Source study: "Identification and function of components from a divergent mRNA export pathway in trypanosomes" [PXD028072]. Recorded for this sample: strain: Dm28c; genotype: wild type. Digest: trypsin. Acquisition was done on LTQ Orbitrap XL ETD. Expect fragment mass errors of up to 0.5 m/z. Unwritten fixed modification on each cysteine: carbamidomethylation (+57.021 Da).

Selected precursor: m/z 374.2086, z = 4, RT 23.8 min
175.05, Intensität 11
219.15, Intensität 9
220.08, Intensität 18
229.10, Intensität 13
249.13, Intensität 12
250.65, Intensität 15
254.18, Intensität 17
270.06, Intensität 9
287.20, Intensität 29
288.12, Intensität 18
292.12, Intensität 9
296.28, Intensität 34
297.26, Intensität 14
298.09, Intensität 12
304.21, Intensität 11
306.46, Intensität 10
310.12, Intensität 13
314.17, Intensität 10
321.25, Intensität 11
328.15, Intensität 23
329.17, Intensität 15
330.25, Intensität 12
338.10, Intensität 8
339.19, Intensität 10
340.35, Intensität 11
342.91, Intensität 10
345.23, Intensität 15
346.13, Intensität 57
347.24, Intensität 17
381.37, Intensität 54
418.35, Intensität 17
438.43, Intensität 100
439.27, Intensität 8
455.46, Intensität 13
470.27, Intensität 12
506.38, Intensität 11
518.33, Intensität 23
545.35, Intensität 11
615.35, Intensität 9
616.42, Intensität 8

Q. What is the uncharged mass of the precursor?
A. Neutral mass = 4 × (m/z − 1.00728) = 1492.805 Da.

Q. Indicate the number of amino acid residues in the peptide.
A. It has 13 residues.

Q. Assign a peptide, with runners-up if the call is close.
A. {"KTM[Oxidation]EINPAHPIVK": "fairly confident, 85%"}

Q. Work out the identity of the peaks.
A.
  381.37 y(7) 2+
  438.43 y(8) 2+
  310.12 b(5) 2+